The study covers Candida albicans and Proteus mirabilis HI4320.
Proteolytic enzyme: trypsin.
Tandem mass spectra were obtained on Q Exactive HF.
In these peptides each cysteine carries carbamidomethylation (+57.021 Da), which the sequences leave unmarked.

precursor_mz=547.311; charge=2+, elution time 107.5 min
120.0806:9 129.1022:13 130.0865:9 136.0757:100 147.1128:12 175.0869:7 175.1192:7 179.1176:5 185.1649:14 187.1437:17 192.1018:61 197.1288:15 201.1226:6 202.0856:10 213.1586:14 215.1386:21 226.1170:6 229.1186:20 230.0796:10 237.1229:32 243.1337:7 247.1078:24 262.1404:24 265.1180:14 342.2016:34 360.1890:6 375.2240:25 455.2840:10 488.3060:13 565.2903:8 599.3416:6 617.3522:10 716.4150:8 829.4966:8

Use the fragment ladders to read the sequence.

Given a precursor m/z of 547.311 and a charge of 2+, the neutral mass equals 1092.607 Da.

y ladder from the C-terminus, baseline water + proton = 19.018:
y1 147.1128: +128.0950 = K
y2 262.1404: +115.0276 = D
y3 375.2240: +113.0836 = L/I
y4 488.3060: +113.0820 = L/I
y5 617.3522: +129.0462 = E
y6 716.4150: +99.0628 = V
y7 829.4966: +113.0816 = L/I
Subtracting the last y ion from MH+: 264.12 = a gap consistent with T + Y

These steps get as far as [264.12]LVELLDK, leaving the gaps open. I and L are not distinguished.

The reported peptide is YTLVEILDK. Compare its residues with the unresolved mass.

264.12: YT, 264.111 by calculation
The peptide's calculated mass is 1092.607 Da.

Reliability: very high
Peak annotations: 147.1128 = y(1), 262.1404 = y(2), 375.2240 = y(3), 488.3060 = y(4), 617.3522 = y(5), 716.4150 = y(6), 829.4966 = y(7), 265.1180 = b(2), 129.1022 = y(1)-H2O, 130.0865 = y(1)-NH3, 599.3416 = y(5)-H2O, 247.1078 = b(2)-H2O, 360.1890 = b(3)-H2O, 237.1229 = a(2), 185.1649 = int. LV-CO, 187.1437 = int. TL-CO, 197.1288 = int. TL-H2O, 201.1226 = int. VE-CO, 213.1586 = int. LV, 215.1386 = int. TL, 229.1186 = int. VE, 243.1337 = int. EI, 342.2016 = int. LVE, 455.2840 = int. LVEI, 136.0757 = Y immonium